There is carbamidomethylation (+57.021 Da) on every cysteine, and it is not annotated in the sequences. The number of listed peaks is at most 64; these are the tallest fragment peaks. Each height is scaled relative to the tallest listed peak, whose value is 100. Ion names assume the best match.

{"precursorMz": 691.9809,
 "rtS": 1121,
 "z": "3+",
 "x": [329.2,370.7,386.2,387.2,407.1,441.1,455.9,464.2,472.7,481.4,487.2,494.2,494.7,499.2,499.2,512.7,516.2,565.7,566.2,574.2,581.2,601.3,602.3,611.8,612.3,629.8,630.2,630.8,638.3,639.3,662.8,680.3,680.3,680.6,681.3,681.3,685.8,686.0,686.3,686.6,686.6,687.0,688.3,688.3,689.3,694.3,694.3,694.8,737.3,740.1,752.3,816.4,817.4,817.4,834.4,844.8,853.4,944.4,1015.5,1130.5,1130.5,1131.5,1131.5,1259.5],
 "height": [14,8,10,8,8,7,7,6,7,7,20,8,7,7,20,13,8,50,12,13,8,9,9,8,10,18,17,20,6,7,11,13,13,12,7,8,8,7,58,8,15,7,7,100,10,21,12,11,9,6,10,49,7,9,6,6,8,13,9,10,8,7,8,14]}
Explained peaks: {"y(3) +GPR": 329.2, "y(4) +G": 386.2, "y(5) +T": 487.2, "y(6) +N": 601.3, "y(7) +S": 688.3, "y(8) +Q": 816.4, "y(9) +Q": 944.4, "y(9)^2+": 472.7, "y(11)^2+ +YD": 612.3, "y(12)^2+ +T": 662.8, "y(17)^3+": 630.8, "b(6)": 694.3, "b(9) +GTY": 1015.5, "b(10) +D": 1130.5, "b(10)^2+": 565.7, "b(11)^2+ +Q": 629.8, "b(13)^2+ +QS": 737.3, "b(15)^2+ +NT": 844.8, "b(8)-18": 834.4, "b(9)-18^2+": 499.2, "prec-18^3+": 686.3, "y(7) M+1": 689.3, "y(8) M+1": 817.4}
Best hit: LAWHDAGTYDQQSNTGGPR (0.99)
PTMs: none; Theoretical neutral mass: 2072.9300 Da; Precursor error: -4.4 ppm

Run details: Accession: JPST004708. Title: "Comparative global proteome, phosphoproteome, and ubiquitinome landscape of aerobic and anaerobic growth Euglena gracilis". The specimen is from Euglena gracilis. Sample details: strain: NIES-48; material: cells; treatment: anaerobic (sealed, dark, no shaking, 2 days); medium: nitrogen-free modified Cramer-Myers medium pH 3.5; extract: K-epsilon-GG ubiquitin remnant peptide enrichment; method: timsTOF HT, 60 min gradient, DDA. Proteolytic enzyme: trypsin. Expect fragment mass errors of up to 0.5 m/z.